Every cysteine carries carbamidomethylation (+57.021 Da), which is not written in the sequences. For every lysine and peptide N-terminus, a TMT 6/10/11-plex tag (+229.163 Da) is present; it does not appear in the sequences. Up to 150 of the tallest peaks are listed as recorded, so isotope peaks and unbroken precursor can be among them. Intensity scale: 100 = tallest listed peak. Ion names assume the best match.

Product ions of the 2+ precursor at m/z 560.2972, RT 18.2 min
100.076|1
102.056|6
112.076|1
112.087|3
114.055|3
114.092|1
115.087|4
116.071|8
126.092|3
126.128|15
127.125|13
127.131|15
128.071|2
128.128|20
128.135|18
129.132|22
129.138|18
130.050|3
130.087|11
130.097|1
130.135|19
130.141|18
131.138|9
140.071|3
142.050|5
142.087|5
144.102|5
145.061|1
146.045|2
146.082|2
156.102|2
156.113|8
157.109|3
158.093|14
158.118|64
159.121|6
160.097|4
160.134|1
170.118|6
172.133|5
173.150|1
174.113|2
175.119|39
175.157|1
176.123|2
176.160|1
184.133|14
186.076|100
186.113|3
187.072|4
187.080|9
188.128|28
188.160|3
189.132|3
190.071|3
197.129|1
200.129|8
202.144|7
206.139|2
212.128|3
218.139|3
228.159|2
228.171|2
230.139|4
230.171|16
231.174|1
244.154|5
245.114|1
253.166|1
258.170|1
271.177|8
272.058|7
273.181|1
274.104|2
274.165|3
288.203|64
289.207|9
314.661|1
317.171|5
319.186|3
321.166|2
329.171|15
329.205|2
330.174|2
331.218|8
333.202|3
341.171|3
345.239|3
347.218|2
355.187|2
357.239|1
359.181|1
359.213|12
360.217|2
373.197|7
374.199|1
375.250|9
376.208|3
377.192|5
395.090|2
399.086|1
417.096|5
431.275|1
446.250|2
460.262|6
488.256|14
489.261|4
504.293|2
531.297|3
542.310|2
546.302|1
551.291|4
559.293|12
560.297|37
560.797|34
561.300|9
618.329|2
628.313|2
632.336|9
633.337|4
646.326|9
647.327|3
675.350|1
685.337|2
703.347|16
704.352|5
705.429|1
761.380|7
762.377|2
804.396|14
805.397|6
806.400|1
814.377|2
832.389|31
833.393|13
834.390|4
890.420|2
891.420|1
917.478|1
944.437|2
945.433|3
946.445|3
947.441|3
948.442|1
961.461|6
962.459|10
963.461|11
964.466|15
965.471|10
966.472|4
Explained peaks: 175.119 = y1 | 288.203 = y2 | 632.336 = y6 | 761.380 = y7 | 359.213 = b1 | 488.256 = b2 | 646.326 = b4 | 703.347 = b5 | 832.389 = b6 | 157.109 = y1-18 | 158.093 = y1-17 | 271.177 = y2-17 | 628.313 = b4-18 | 685.337 = b5-18 | 814.377 = b6-18 | 331.218 = a1 | 460.262 = a2 | 531.297 = a3 | 618.329 = a4 | 675.350 = a5 | 804.396 = a6 | 551.291 = parent-18(2+) | 560.297 = parent(2+) | 274.104 = int(SGE) | 102.056 = immonium E | 112.087 = immonium R-17 | 230.171 = tag ion | 126.128 = reporter ion | 127.125 = reporter ion | 127.131 = reporter ion | 128.128 = reporter ion | 128.135 = reporter ion | 129.132 = reporter ion | 129.138 = reporter ion | 130.135 = reporter ion | 130.141 = reporter ion | 131.138 = reporter ion | 176.123 = y1+i | 231.174 = tag ion+i | 289.207 = y2+i | 360.217 = b1+i | 489.261 = b2+i | 560.797 = parent(2+)+i | 561.300 = parent(2+)+2i | 633.337 = y6+i | 647.327 = b4+i | 704.352 = b5+i | 762.377 = y7+i | 805.397 = a6+i | 806.400 = a6+2i | 833.393 = b6+i | 834.390 = b6+2i
Ranked matches: {"EEASGELR": "strong"}
Formula: C43[13C]4H79N12[15N]O18
Backbone bonds with an ion: 6 of 7
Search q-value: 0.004
From protein: Synemin (Synm, Q70IV5)
Taxon: Mus musculus
Residues whose order the peaks leave open: A3-S4

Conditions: The sample was prepared from Mus musculus. The protease used was trypsin. These are HCD spectra acquired on Q Exactive.